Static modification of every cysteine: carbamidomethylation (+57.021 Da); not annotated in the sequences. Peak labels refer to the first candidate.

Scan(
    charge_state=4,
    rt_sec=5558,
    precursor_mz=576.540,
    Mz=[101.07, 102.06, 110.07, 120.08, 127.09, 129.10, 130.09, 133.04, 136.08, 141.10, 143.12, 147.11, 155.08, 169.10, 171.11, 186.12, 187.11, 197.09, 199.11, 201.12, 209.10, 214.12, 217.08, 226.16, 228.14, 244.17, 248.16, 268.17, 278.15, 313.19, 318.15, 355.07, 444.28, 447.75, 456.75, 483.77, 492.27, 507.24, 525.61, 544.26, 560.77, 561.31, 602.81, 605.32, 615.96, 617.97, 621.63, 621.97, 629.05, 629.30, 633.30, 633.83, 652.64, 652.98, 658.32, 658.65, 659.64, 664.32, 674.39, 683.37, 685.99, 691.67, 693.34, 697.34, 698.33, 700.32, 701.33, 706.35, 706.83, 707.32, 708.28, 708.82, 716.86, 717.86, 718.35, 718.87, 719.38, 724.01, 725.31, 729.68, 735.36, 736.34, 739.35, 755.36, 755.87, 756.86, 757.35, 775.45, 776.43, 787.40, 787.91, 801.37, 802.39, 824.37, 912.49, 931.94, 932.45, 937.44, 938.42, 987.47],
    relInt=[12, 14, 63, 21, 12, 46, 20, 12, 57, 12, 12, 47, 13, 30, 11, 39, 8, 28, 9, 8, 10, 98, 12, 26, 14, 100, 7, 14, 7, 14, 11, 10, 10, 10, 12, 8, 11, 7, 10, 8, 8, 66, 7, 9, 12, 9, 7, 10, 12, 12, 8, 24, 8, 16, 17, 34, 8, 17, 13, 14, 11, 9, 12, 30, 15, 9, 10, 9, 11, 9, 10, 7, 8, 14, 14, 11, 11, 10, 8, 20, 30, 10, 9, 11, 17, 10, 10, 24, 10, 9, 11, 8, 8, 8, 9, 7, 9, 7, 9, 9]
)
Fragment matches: [(147.11, "y1 +K"), (244.17, "y2 +P"), (561.31, "y5 +PGY"), (674.39, "y6 +I"), (775.45, "y7 +T"), (912.49, "y8 +H"), (456.75, "y8(2+)"), (492.27, "y9(2+) +A"), (605.32, "y11(2+) +PE"), (633.83, "y12(2+) +G"), (683.37, "y13(2+) +V"), (718.87, "y14(2+) +A"), (787.40, "y15(2+) +H"), (931.94, "y17(2+) +EC"), (621.63, "y17(3+)"), (664.32, "y18(3+) +Q"), (697.34, "y19(3+) +V"), (735.36, "y20(3+) +N"), (214.12, "b2 +VN"), (313.19, "b3 +V"), (938.42, "b8"), (129.10, "y1-H2O"), (130.09, "y1-NH3"), (226.16, "y2-H2O"), (447.75, "y8-H2O(2+)"), (987.47, "y18-NH3(2+)"), (197.09, "b2-NH3"), (186.12, "a2"), (127.09, "int. GP-CO"), (143.12, "int. AV-CO"), (155.08, "int. GP"), (171.11, "int. AV"), (209.10, "int. HA"), (228.14, "int. VQ"), (268.17, "int. IPG"), (318.15, "int. PGY"), (101.07, "imm(Q)"), (102.06, "imm(E)"), (110.07, "imm(H)"), (133.04, "imm(C(cam))"), (136.08, "imm(Y)"), (621.97, "y17(3+)+i"), (719.38, "y14(2+)+i"), (787.91, "y15(2+)+i"), (932.45, "y17(2+)+i")]
Best candidate: VNVQECHAVGPEAHTIPGYPK
Reliability: very strong
PTMs: only the fixed ones | Theoretical neutral mass: 2302.1165 Da | Explained intensity: 63% | Bond coverage: 16 of 20 | Order taken from the database: E5-C6, P11-E12, P17-Y19

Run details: Organism(s): Homo sapiens. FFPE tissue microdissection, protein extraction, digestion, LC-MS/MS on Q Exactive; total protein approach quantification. Sample conditions: material: colorectal tissue, microdissected cells (FFPE); clinical group: adenoma. Enzymatic digestion was performed using trypsin. Fragmentation type: HCD.